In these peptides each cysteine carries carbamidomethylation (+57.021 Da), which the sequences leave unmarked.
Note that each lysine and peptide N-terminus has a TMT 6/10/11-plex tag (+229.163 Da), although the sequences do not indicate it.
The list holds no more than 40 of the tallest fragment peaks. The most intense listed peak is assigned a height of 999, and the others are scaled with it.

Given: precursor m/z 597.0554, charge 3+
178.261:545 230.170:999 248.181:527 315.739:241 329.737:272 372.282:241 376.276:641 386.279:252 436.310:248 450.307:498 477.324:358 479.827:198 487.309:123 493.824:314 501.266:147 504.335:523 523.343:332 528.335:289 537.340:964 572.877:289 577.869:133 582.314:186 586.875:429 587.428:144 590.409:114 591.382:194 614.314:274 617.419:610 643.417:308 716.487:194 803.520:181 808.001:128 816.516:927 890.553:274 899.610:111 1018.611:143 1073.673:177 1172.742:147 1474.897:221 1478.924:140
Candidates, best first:
1) KALQSSVLQK, 0.99
Mods: only the fixed ones
Formula: C72[13C]12H148N17[15N]3O21
Theoretical neutral mass: 1788.1442 Da
Share of listed intensity explained: 61%
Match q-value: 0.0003
Measured neutral mass: 1788.144 Da
Order not shown by the fragments: none
Assignments: 376.276 = y1 | 504.335 = y2 | 617.419 = y3 | 716.487 = y4 | 803.520 = y5 | 890.553 = y6 | 1018.611 = y7 | 587.428 = b1 | 329.737 = b2++ | 386.279 = b3++ | 899.610 = b4 | 450.307 = b4++ | 493.824 = b5++ | 1073.673 = b6 | 537.340 = b6++ | 1172.742 = b7 | 586.875 = b7++ | 643.417 = b8++ | 487.309 = y2-NH3 | 528.335 = b6-H2O++ | 577.869 = b7-H2O++ | 591.382 = precursor-NH3+++ | 230.170 = whole tag

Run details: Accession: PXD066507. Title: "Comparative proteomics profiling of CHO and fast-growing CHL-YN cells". The sample material stems from Cricetulus griseus. Conditions of this sample: tmt channels: CHO-K1-IgG cells, CHL-YN-IgG cells, lung tissue (triplicates); fraction: 23. The enzyme used for digestion was trypsin. The mass spectrometer used was Orbitrap Fusion Lumos, with HCD as the fragmentation method.